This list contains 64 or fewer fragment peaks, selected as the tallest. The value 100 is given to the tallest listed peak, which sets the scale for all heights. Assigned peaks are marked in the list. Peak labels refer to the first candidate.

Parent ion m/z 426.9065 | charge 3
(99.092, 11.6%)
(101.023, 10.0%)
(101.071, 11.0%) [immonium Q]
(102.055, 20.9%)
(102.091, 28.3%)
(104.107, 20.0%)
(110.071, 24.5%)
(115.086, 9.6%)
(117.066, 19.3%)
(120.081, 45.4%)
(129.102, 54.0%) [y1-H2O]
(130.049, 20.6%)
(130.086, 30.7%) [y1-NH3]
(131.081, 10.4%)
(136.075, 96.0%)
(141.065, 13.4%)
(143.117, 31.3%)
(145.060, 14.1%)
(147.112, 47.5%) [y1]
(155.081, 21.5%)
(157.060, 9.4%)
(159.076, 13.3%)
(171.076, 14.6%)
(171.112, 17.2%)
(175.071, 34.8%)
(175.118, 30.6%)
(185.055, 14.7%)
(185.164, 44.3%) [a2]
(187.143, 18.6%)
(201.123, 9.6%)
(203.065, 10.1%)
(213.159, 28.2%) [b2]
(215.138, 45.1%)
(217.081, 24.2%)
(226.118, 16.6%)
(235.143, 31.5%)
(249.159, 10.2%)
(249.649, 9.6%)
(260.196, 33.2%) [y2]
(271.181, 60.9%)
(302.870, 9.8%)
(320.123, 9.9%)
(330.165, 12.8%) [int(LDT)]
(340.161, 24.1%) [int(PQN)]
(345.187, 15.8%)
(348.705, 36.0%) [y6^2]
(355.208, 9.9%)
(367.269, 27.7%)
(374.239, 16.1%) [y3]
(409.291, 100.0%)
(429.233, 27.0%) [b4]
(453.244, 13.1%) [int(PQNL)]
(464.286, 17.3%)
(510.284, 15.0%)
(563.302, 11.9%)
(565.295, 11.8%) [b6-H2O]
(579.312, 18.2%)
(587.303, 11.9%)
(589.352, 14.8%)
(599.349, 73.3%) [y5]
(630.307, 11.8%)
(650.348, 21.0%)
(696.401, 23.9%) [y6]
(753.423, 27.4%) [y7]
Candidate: VLDTPGPPQNLK
Reliability: 0.99
Modified residues: none
Calculated monoisotopic mass: 1277.6980 Da
Backbone bonds with an ion: 8 of 11
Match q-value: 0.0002
Protein: Titin (Ttn, A2ASS6)
Position in protein: 23737-23748
Protein's organism: Mus musculus
Measured neutral mass: 1277.698 Da
Order taken from the database: V1-L2, D3-T4, P8-Q9

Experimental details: The sample comes from Mus musculus. Conditions of this sample: genotype: wild type; treatment: anti-MCCA antibody pull-down. The peptides come from proteins digested with trypsin. MS/MS on Q Exactive, fragmentation by HCD.